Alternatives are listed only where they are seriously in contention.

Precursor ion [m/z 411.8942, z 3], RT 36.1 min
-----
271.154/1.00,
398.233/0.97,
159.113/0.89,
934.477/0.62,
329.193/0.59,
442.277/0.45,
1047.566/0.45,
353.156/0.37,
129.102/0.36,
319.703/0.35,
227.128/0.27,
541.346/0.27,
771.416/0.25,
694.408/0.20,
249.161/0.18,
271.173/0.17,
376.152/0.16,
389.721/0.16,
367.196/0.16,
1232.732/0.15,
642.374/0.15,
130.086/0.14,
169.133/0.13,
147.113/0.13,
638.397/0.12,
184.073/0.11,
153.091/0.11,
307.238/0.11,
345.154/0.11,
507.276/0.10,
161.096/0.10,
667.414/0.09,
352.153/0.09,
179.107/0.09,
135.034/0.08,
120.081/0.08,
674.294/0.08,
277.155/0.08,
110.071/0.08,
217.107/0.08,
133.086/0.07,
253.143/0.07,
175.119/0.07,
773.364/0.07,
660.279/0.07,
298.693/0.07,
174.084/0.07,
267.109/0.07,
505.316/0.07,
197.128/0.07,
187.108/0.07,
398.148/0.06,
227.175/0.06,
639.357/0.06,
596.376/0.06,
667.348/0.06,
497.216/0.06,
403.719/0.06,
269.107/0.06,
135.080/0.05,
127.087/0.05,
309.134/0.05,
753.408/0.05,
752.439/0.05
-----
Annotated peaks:
159.113	a2
934.477	y7
1047.566	y8
129.102	y1-H2O
771.416	y6
642.374	y5
130.086	y1-NH3
147.113	y1
110.071	imm(H)
505.316	y4
187.108	b2
398.148	internal EHM
497.216	internal EHMV
753.408	y6-H2O
Peptide: SVIYEHMVKK, 99%
Modified residues: none | Molecular formula: C56H92N14O15S | Theoretical neutral mass: 1232.6587 Da | Precursor error: +1.7 ppm | Matched intensity: 29% | Bonds covered: 6 of 9 | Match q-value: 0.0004 | Source protein: Syntenin-2 (SDCBP2, Q9H190) | Position in protein: 266-275 | Protein's organism: Homo sapiens

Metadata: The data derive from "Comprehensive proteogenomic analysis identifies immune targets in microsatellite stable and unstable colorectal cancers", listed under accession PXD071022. Species: Homo sapiens. Note that the peptides were measured with no protease digestion. The mass spectrometer used for acquisition was Orbitrap Ascend.